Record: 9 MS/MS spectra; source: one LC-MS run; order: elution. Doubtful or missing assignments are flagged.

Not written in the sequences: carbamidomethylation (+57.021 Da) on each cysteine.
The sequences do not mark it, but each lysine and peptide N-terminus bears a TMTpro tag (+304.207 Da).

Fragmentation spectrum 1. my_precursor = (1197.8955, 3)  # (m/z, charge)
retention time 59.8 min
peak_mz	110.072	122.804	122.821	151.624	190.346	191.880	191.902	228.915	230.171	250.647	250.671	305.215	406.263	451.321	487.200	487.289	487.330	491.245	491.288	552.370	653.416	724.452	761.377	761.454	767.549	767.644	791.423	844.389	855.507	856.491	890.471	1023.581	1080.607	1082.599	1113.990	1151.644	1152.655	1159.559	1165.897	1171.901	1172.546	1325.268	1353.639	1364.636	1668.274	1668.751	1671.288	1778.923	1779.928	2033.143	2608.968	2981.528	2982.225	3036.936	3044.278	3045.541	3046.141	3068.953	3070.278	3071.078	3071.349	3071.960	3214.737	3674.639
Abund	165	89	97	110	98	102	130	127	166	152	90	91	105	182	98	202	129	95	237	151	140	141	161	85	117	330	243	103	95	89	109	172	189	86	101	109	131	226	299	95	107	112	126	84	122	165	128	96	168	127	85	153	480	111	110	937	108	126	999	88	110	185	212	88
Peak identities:
y1	451.32
y2	552.37
y3	653.42
y4	724.45
y7	1023.58
y8	1080.61
y9	1151.64
y15	1778.92
b1	406.26
b5-H3PO4	791.42
immonium H	110.07
tag ion	305.22
y9 M+1	1152.66
y15 M+1	1779.93
Candidate peptides:
#1 TTSQS[Phospho]PDAQASCGHPQTDSVAGPAMATTK picked at isotope +1 (confidence 0.65)
#2 TTS[Phospho]QSPDAQASCGHPQTDSVAGPAMATTK picked at isotope +1 (confidence 0.10)
#3 TT[Phospho]SQSPDAQASCGHPQTDSVAGPAMATTK picked at isotope +1 (confidence 0.05)
The doubt is over which residue is modified.
Neutral mass: 3590.665 Da (M+1 peak)

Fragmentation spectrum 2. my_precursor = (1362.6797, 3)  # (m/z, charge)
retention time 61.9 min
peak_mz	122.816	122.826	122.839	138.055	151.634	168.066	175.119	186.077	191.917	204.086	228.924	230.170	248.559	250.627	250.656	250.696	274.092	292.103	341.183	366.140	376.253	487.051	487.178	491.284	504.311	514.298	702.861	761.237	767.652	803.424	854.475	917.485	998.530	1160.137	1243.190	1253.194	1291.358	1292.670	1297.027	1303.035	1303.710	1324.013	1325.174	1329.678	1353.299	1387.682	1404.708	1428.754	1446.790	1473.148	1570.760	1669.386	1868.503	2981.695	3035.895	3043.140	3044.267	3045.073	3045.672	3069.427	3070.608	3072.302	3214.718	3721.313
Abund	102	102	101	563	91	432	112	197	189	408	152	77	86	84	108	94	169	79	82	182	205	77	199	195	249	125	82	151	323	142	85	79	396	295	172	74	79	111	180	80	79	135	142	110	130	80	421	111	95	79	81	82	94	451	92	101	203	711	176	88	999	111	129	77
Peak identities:
y1	175.12
y4	514.30
y8	854.48
y10	998.53
y14	1404.71
y14^2	702.86
b1	376.25
b2	504.31
b5	803.42
y14-NH3	1387.68
y24-H3PO4	3070.61
precursor-H3PO4^3	1329.68
PAAT internal	341.18
Candidate peptides:
#1 AQPSDNAPEKGNKS[Phospho]PS[Phospho]PPPDGSPAATPEIR picked at isotope +1 (confidence 0.60)
#2 AQPSDN[Deamidated]APEKGNKS[Phospho]PS[Phospho]PPPDGSPAATPEIR (confidence 0.20)
#3 AQPSDNAPEKGN[Deamidated]KS[Phospho]PS[Phospho]PPPDGSPAATPEIR (confidence 0.10)
A deamidated peptide is hard to tell from a heavier isotope of the unmodified one.
Neutral mass: 4085.017 Da (M+1 peak)

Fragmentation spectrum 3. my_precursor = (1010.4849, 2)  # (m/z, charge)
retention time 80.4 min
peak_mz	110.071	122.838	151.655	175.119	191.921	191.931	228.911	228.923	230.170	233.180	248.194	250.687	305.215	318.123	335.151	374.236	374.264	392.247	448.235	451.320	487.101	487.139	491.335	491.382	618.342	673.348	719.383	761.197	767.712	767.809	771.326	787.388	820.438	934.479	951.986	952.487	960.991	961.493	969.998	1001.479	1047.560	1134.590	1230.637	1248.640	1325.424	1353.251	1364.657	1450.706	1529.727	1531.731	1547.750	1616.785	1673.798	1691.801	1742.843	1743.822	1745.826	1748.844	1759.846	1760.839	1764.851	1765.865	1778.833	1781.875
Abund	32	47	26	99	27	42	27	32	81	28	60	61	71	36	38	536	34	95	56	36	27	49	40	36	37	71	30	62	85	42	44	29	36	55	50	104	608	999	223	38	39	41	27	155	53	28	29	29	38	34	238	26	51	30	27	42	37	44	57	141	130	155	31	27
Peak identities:
y1	175.12
y2	335.15
y3	448.24
y5	618.34
y6	719.38
y7	820.44
y8	934.48
y9	1047.56
y10	1134.59
y11	1248.64
y13	1450.71
y14	1547.75
b4	771.33
y2-NH3	318.12
y11-H2O	1230.64
y14-H2O	1529.73
b4-H3PO4	673.35
b5-H3PO4	787.39
precursor-H3PO4^2	960.99
precursor-NH3^2	1001.48
tag ion	305.22
precursor-H3PO4^2 M+1	961.49
Candidate peptides:
#1 S[Phospho]PSDNSLNTTGIICR picked at isotope +1 (confidence 0.99)
Neutral mass: 2018.955 Da (M+1 peak)

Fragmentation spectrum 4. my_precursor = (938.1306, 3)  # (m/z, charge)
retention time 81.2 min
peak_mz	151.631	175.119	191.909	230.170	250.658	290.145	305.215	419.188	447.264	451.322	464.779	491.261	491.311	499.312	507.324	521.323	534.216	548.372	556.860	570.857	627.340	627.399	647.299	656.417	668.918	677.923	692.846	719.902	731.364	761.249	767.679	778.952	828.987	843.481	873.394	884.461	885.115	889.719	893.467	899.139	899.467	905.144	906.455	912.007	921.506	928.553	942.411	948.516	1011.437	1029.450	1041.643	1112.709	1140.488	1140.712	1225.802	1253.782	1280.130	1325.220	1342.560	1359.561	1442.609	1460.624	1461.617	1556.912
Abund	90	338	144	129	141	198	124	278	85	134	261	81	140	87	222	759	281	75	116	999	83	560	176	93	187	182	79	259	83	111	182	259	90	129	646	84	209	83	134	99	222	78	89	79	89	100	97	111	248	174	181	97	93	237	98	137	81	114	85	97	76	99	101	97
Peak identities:
y1	175.12
y2	290.15
y3	419.19
y4	534.22
y5	647.30
y7	873.39
y16^2	942.41
b6	928.55
b6^2	464.78
b7	1041.64
b7^2	521.32
b8	1140.71
b8^2	570.86
b9	1253.78
b9^2	627.40
b10^2	677.92
b12^2	778.95
y9-H3PO4	1029.45
y12-H3PO4	1359.56
y13-H3PO4	1460.62
b10-H2O^2	668.92
a8	1112.71
a9	1225.80
precursor-H3PO4^3	905.14
tag ion	305.22
y13-H3PO4 M+1	1461.62
Candidate peptides:
#1 RPTPATLVLTSDQSS[Phospho]PEIDEDR picked at isotope +1 (confidence 0.85)
#2 RPTPATLVLTSDQS[Phospho]SPEIDEDR picked at isotope +1 (confidence 0.10)
The doubt is over which residue is modified.
Neutral mass: 2811.370 Da (M+1 peak)

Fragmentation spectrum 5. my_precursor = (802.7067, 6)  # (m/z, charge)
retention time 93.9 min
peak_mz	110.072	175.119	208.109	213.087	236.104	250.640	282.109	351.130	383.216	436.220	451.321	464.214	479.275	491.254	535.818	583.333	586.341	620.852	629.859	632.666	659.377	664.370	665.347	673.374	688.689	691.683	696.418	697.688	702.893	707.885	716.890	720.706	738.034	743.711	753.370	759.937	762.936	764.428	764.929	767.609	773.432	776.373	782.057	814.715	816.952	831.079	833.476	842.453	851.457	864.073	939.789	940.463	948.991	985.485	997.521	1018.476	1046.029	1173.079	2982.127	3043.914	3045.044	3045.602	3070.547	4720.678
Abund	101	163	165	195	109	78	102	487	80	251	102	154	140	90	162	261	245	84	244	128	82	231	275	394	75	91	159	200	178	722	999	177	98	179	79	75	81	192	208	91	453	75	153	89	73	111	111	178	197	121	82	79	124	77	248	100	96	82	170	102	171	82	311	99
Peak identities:
y1	175.12
y3	383.22
y5	583.33
y6	696.42
y7	833.48
y14^2	997.52
y14^3	665.35
y16^3	753.37
b6^2	479.28
b7^2	535.82
b8^2	586.34
b9^2	629.86
b10^2	673.37
b11^2	716.89
b12^2	773.43
b13^2	816.95
b9-H2O^2	620.85
b10-H2O^2	664.37
b11-H2O^2	707.89
b12-H2O^2	764.43
b14-H3PO4^2	851.46
b15-NH3^2	940.46
PD internal	213.09
immonium H	110.07
b12-H2O^2 M+1	764.93
Candidate peptides:
#1 RPPSQSLTSSSLSS[Phospho]PDIFDS[Phospho]PS[Phospho]PEEDKEEHISLAHR (confidence 0.80)
Neutral mass: 4810.197 Da

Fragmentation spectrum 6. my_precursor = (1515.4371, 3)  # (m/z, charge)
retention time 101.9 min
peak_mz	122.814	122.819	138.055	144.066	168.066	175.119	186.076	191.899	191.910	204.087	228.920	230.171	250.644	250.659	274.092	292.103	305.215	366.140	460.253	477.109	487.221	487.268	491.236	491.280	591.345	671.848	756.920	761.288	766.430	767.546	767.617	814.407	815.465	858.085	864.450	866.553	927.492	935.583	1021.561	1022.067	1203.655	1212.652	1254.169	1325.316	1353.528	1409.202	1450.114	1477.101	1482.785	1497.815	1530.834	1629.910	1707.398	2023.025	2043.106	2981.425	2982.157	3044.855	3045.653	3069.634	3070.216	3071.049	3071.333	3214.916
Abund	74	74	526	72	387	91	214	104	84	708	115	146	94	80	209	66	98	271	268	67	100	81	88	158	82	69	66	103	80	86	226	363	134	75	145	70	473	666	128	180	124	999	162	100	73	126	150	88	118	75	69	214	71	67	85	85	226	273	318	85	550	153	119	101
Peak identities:
y1	175.12
y4	460.25
y7	814.41
y8	927.49
y15^2	1021.56
y19^2	1212.65
y22^2	1409.20
b2	866.55
b6^2	671.85
b10^2	864.45
y19-H2O^2	1203.66
y20-H3PO4^2	1254.17
b3-H3PO4	935.58
b9-H3PO4	1530.83
b10-H3PO4	1629.91
b10-H3PO4^2	815.47
b13-H3PO4	2023.03
precursor-H3PO4^3	1482.79
tag ion	305.22
y15^2 M+1	1022.07
Candidate peptides:
#1 EKS[Phospho]PPDQSAVPN[Deamidated]T[Phospho]PPSTPVKLEEDLPQEPTSR (confidence 0.85)
Precursor error: +6.6 ppm
Neutral mass: 4543.289 Da

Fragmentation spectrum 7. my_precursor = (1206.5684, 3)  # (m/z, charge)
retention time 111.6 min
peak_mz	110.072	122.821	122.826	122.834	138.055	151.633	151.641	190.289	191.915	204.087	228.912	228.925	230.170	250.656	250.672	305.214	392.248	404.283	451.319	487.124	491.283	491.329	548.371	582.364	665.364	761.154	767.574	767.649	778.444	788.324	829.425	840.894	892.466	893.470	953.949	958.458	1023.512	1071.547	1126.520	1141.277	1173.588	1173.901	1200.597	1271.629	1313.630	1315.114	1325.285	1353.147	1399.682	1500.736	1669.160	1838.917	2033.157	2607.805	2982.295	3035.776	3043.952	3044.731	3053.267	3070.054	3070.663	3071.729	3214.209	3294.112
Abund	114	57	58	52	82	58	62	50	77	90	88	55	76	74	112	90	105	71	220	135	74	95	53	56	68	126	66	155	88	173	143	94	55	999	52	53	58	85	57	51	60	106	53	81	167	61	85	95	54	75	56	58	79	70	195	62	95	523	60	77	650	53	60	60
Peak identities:
y1	451.32
y2	582.36
y4	829.43
y5	958.46
y6	1071.55
y7	1200.60
y8	1271.63
y9	1399.68
y10	1500.74
y13	1838.92
b1	392.25
b3	665.36
b4	778.44
b5	893.47
y20-H3PO4^2	1313.63
b12-H3PO4^2	840.89
precursor-H3PO4^3	1173.59
immonium H	110.07
tag ion	305.21
Candidate peptides:
#1 SSWIDPPEEEHS[Phospho]PQLTQAELESCMK picked at isotope +1 (confidence 0.95)
Neutral mass: 3616.683 Da (M+1 peak)

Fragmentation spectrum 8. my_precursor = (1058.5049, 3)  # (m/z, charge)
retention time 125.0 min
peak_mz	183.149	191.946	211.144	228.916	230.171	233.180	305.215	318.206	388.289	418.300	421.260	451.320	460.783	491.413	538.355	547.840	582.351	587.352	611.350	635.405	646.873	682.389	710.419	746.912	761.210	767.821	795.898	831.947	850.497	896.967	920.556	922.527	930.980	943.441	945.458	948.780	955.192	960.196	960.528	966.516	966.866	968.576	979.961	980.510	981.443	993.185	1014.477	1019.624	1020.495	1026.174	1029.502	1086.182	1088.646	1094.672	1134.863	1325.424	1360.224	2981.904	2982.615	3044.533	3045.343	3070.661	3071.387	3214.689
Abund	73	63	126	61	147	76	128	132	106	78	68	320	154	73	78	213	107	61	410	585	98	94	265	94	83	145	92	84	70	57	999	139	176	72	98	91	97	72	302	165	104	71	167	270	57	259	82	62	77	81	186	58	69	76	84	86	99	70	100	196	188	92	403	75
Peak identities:
y1	451.32
y2	611.35
y3	710.42
y5	920.56
y5^2	460.78
y6	1019.62
b1	418.30
b4	1094.67
b4^2	547.84
b8^2	795.90
y7-H3PO4	1088.65
b5-H3PO4^2	582.35
b6-H3PO4^2	646.87
b7-H3PO4^2	682.39
b8-H3PO4^2	746.91
b11-H3PO4^2	945.46
tag ion	305.22
Candidate peptides:
#1 LKEDS[Phospho]EAES[Phospho]TES[Phospho]VPLVCK (confidence 0.60)
#2 LKEDS[Phospho]EAEST[Phospho]ES[Phospho]VPLVCK (confidence 0.35)
The doubt is over which residue is modified.
Neutral mass: 3172.493 Da

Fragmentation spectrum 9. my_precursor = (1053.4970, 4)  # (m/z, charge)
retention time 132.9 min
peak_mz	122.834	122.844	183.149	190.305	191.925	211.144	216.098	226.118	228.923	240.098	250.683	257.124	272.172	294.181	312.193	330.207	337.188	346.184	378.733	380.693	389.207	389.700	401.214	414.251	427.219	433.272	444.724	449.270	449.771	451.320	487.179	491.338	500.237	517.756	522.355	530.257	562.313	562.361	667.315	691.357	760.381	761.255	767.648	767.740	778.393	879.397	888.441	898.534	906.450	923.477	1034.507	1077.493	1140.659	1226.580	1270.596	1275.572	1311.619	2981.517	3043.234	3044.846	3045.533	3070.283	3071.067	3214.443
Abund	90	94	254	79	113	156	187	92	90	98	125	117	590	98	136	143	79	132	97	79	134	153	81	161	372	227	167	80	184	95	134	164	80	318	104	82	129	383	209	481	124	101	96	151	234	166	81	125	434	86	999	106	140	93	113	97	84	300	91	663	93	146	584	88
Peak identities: none made
Candidate peptides: no peptide assigned
Neutral mass: 4209.959 Da

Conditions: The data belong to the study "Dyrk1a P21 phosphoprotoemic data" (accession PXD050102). The biological source of the sample is Mus musculus. Conditions of this sample: material: whole brain; time: postnatal day 21; extract: phosphopeptide immunoaffinity enrichment. Proteolysis was carried out with trypsin. Spectra were recorded on Orbitrap Fusion using HCD fragmentation.